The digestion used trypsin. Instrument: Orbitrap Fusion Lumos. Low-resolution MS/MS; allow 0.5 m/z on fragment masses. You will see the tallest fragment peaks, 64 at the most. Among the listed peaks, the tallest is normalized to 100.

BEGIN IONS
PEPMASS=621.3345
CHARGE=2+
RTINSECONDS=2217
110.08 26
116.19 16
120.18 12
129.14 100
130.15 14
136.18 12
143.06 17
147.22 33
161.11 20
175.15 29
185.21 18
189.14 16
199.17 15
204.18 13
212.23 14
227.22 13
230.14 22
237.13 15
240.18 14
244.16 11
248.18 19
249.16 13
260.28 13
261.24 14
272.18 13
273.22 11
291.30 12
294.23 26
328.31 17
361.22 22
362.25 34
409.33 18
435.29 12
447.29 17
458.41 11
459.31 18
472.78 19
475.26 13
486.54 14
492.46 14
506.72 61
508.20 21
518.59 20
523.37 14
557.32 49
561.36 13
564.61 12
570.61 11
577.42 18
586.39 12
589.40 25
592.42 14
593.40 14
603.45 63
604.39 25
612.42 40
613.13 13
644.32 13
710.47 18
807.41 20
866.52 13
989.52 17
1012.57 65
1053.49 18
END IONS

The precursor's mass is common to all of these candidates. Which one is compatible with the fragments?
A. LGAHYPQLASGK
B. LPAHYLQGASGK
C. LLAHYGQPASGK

Final answer: C, LLAHYGQPASGK. b and y ion matches: 7 for A, 5 for B and 14 for C.

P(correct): 99%
Ions assigned: immonium H (110.08), y(1)-H2O (129.14), immonium Y (136.18), y(1) (147.22), a(2) (199.17), y(2) (204.18), b(2) (227.22), y(3) (291.30), y(6)^2 (294.23), y(4) (362.25), b(4) (435.29), y(5) (459.31), y(9)^2 (472.78), precursor-H2O^2 (612.42), y(7) (644.32), y(8) (807.41)